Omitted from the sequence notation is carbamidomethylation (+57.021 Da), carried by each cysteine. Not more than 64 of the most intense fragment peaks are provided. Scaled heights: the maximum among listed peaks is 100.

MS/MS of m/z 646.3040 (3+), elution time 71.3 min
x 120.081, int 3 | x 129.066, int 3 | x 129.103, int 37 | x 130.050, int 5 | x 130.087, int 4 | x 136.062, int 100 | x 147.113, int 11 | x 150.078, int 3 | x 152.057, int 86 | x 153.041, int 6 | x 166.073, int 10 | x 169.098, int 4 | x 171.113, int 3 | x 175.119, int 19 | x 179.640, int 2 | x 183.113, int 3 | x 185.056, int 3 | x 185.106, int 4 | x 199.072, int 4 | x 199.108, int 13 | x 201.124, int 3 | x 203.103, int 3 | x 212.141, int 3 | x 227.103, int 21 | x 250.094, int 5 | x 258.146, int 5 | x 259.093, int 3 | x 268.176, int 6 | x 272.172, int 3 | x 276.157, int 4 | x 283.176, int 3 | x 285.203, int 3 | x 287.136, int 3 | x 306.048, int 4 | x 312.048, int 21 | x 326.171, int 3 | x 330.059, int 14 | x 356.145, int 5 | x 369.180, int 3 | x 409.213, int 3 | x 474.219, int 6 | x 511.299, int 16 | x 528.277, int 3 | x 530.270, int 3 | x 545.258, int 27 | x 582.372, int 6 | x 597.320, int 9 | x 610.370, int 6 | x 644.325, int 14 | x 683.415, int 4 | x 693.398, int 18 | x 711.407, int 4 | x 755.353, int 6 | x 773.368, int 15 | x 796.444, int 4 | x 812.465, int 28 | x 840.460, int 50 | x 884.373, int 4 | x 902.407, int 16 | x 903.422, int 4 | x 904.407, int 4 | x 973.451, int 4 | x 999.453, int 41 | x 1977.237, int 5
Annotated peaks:
* 147.113 = y1 +K
* 276.157 = y2 +E
* 203.103 = y3^2 +E
* 285.203 = b2 +KR
* 511.299 = b4 +PE
* 610.370 = b5 +V
* 711.407 = b6 +T
* 840.460 = b7 +E
* 129.103 = y1-H2O
* 130.087 = y1-NH3
* 258.146 = y2-H2O
* 474.219 = y4-H3PO4
* 545.258 = y5-H3PO4
* 644.325 = y6-H3PO4
* 773.368 = y7-H3PO4
* 902.407 = y8-H3PO4
* 999.453 = y9-H3PO4
* 268.176 = b2-NH3
* 693.398 = b6-H2O
* 582.372 = a5
* 683.415 = a6
* 812.465 = a7
* 326.171 = int PEV
* 356.145 = int EPE
Top hit: KRPEVTEPEEVAS[Phospho]EEK [confident]
Modifications: phosphorylation on S13
Theoretical neutral mass: 1935.8827 Da
Precursor error: +3.9 ppm
Cleavages seen: 8 of 15

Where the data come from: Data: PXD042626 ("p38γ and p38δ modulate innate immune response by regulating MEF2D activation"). The origin of the sample is Mus musculus. Digestion enzyme: trypsin. Acquisition was done on Q Exactive HF.